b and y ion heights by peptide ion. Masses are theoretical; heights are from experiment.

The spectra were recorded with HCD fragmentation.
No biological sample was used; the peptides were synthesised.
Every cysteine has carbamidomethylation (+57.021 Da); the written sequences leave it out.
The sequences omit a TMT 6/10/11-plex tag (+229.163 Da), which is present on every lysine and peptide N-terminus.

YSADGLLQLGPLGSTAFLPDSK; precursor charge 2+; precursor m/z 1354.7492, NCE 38
376.276 [1400] [y1+] 393.234 [1700] [b1+] 463.308 [8501] [y2+] 480.266 [1300] [b2+] 551.303 [900] [b3+] 578.335 [400] [y3+] 666.330 [5698] [b4+] 675.387 [10000] [y4+] 723.351 [2400] [b5+] 788.472 [1801] [y5+]
836.435 [3601] [b6+] 935.540 [900] [y6+] 949.519 [2600] [b7+] 1006.577 [500] [y7+] 1077.578 [3101] [b8+] 1107.625 [400] [y8+] 1190.662 [1200] [b9+] 1194.657 [200] [y9+] 1247.683 [800] [b10+] 1251.678 [500] [y10+]
1457.820 [100] [b12+] 1461.815 [300] [y12+] 1518.837 [600] [y13+] 1631.921 [100] [y14+]

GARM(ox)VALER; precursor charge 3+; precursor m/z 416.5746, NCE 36
175.119 [10000] [y1+] 209.126 [100] [y3++] 244.645 [200] [y4++] 257.669 [4800] [b3++] 287.192 [800] [b1+] 304.162 [1400] [y2+] 331.186 [300] [b4++] 358.229 [2200] [b2+] 380.720 [300] [b5++] 417.246 [3501] [y3+]
472.781 [400] [b7++] 488.283 [7998] [y4+] 537.302 [200] [b8++] 587.351 [3601] [y5+] 734.387 [200] [y6+]

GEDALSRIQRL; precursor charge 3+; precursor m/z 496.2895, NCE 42
132.102 [400] [y1+] 287.192 [400] [b1+] 288.203 [200] [y2+] 386.743 [400] [y6++] 416.262 [1400] [y3+] 478.804 [2000] [y8++] 479.761 [1500] [b7++] 529.346 [1300] [y4+] 531.261 [10000] [b3+] 536.303 [600] [b8++]
600.333 [1500] [b9++] 602.298 [4700] [b4+] 715.382 [800] [b5+] 802.414 [200] [b6+]

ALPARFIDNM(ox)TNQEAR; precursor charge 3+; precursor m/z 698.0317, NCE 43
175.119 [6899] [y1+] 246.156 [7900] [y2+] 301.207 [7500] [b1+] 369.745 [2800] [b5++] 375.199 [700] [y3+] 414.291 [10000] [b2+] 443.279 [700] [b6++] 499.821 [600] [b7++] 503.257 [600] [y4+] 511.344 [300] [b3+]
557.335 [4299] [b8++] 582.381 [1400] [b4+] 614.356 [1400] [b9++] 617.300 [3601] [y5+] 718.348 [1100] [y6+] 885.551 [200] [b6+]

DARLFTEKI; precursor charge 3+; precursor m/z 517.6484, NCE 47
132.102 [735] [y1+] 286.671 [5737] [b3++] 343.213 [735] [b4++] 345.197 [10000] [b1+] 416.234 [5000] [b2+] 416.748 [294] [b5++] 467.271 [588] [b6++] 489.360 [5884] [y2+] 490.305 [588] [y6++] 531.793 [1617] [b7++]
572.335 [883] [b3+] 603.874 [3530] [y8++] 618.402 [3381] [y3+] 719.450 [3530] [y4+] 832.488 [294] [b5+] 866.518 [1765] [y5+] 933.536 [294] [b6+] 979.603 [588] [y6+] 1062.578 [883] [b7+]

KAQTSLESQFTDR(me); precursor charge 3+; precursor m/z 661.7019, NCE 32
189.135 [10000] [y1+] 294.218 [800] [b1++] 329.736 [1400] [b2++] 393.766 [3799] [b3++] 405.209 [400] [y3+] 444.289 [2400] [b4++] 487.805 [4299] [b5++] 544.347 [4299] [b6++] 552.278 [1200] [y4+] 608.869 [7100] [b7++]
652.385 [4500] [b8++] 680.336 [900] [y5+] 716.414 [4500] [b9++] 767.368 [2800] [y6+] 789.948 [2000] [b10++] 840.472 [600] [b11++] 896.411 [2400] [y7+] 897.986 [6602] [b12++] 1009.495 [1100] [y8+] 1096.527 [1500] [y9+]
1197.575 [800] [y10+]

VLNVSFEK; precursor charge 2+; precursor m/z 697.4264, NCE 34
329.239 [10000] [b1+] 376.276 [5098] [y1+] 442.323 [5200] [b2+] 505.318 [2000] [y2+] 556.366 [5298] [b3+] 652.387 [2200] [y3+] 655.434 [3701] [b4+] 739.419 [6299] [y4+] 742.466 [1500] [b5+] 838.487 [1600] [y5+]
889.534 [600] [b6+] 952.530 [2200] [y6+] 1018.577 [1200] [b7+] 1065.614 [3201] [y7+]

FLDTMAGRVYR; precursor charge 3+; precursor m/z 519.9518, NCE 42
175.119 [6699] [y1+] 325.690 [200] [y5++] 338.182 [1100] [y2+] 361.209 [500] [y6++] 377.239 [4099] [b1+] 426.729 [900] [y7++] 437.251 [1500] [y3+] 477.253 [6499] [y8++] 490.323 [2600] [b2+] 534.766 [500] [y9++]
561.302 [1200] [b8++] 591.308 [1300] [y10++] 593.352 [300] [y4+] 605.350 [10000] [b3+] 650.373 [300] [y5+] 692.368 [700] [b10++] 706.397 [3799] [b4+] 721.410 [400] [y6+] 837.438 [800] [b5+] 852.451 [300] [y7+]
965.496 [300] [b7+] 1121.598 [200] [b8+]

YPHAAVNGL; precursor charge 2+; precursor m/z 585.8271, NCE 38
132.102 [112] [y1+] 189.123 [337] [y2+] 303.166 [337] [y3+] 349.695 [10000] [b4++] 385.213 [8091] [b5++] 393.234 [2246] [b1+] 434.748 [674] [b6++] 490.286 [1123] [b2+] 491.769 [562] [b7++] 520.280 [337] [b8++]
627.345 [1348] [b3+] 698.382 [899] [b4+] 769.419 [899] [b5+] 868.488 [225] [b6+]